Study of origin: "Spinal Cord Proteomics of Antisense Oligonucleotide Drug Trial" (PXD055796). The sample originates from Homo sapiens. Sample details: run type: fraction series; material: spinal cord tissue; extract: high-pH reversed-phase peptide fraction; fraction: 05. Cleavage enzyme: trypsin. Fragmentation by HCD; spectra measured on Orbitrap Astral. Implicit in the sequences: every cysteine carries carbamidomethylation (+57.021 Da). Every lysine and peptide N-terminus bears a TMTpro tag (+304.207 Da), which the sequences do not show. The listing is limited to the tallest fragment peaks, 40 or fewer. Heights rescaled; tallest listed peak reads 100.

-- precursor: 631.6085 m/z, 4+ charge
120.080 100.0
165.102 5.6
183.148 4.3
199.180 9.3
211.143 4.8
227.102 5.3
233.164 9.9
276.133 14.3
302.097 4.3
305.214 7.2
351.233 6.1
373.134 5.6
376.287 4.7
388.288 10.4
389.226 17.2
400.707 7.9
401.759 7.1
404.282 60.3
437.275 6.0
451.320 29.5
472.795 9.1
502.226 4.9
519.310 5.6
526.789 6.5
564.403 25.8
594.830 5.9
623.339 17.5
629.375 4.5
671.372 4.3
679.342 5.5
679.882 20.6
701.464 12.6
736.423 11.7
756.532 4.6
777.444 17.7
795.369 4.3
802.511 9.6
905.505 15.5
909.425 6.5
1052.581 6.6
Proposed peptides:
  VPEFQFLIGDEAATHLK (secure)
PTMs: only the fixed ones
Calculated mass: 2522.4030 Da
Precursor error: +0.7 ppm
Matched intensity: 79%
Backbone bonds with an ion: 13 of 16
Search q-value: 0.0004
Organism: Homo sapiens
Observed mass: 2522.405 Da
Residues the ladder does not order: P2-F4, D10-E11
Assigned peaks: 451.320 is y(1), 564.403 is y(2), 701.464 is y(3), 351.233 is y(3)++, 802.511 is y(4), 401.759 is y(4)++, 437.275 is y(5)++, 472.795 is y(6)++, 594.830 is y(8)++, 623.339 is y(9)++, 679.882 is y(10)++, 736.423 is y(11)++, 404.282 is b(1), 777.444 is b(4), 905.505 is b(5), 1052.581 is b(6), 671.372 is y(10)-NH3++, 376.287 is a(1), 227.102 is internal PE, 276.133 is internal FQ, 302.097 is internal GDE, 373.134 is internal GDEA, 502.226 is internal PEFQ, 120.080 is imm(F), 305.214 is tag ion